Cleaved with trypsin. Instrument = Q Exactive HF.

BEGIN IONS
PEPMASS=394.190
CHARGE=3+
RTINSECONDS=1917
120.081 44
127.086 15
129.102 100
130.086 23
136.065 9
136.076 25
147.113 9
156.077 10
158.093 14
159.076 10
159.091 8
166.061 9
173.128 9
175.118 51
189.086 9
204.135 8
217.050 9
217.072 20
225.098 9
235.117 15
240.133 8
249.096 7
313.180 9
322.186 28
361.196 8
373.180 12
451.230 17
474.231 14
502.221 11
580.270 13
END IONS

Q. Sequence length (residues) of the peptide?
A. 9 amino acid residues.

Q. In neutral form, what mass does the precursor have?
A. It is 1179.548 Da, since (m/z − 1.00728) × 3 gives that value.

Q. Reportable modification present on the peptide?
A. None to report.

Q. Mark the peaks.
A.
175.118 → y(1) +R
322.186 → y(2) +F
451.230 → y(3) +E
580.270 → y(4) +E
373.180 → b(3) +SER
502.221 → b(4) +E
158.093 → y(1)-17
474.231 → y(7)-17^2+
189.086 → a(2)
120.081 → immonium F

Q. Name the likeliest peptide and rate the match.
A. SEREVEEFR
Chance of being right: 0.99
Close rivals: -

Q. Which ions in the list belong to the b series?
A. b3 and b4.